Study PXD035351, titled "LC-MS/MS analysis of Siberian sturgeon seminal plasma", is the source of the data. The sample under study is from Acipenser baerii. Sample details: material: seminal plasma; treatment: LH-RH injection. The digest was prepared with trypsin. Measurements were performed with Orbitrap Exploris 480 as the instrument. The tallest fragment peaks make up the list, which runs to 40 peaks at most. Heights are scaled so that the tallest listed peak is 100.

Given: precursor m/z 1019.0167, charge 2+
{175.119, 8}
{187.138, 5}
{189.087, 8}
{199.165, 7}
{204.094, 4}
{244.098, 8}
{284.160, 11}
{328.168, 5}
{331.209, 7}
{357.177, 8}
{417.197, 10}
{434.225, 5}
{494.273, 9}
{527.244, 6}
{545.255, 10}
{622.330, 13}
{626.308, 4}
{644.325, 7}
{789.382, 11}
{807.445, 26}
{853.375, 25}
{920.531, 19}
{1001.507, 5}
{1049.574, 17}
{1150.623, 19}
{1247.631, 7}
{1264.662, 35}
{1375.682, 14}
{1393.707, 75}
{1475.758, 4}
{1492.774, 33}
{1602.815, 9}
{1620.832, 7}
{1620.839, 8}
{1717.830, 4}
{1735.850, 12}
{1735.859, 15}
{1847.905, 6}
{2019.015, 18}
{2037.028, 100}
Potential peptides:
1. STIDQVENTELGKQYGVR (prob. 99%)
Modifications: none
Formula: C86H141N25O32
Precursor mass error: +0.7 ppm
Bonds covered: 14 of 17
Order not fixed by the main ion series: S1-T2, G12-K13, G16-V17
Peaks accounted for:
* 2037.028 = p
* 1393.707 = y12
* 1264.662 = y11
* 1492.774 = y13
* 807.445 = y7
* 1150.623 = y10
* 920.531 = y8
* 1049.574 = y9
* 1735.859 = y15
* 622.330 = y5
* 284.160 = b3-H2O
* 545.255 = b5
* 417.197 = b4
* 1602.815 = y14-H2O
* 494.273 = y4
* 175.119 = y1
* 189.087 = b2
* 357.177 = internal IDQ
* 1247.631 = y11-NH3
* 331.209 = y3
* 644.325 = b6
* 1620.832 = y14
* 527.244 = b5-H2O
* 1475.758 = y13-NH3
* 626.308 = b6-H2O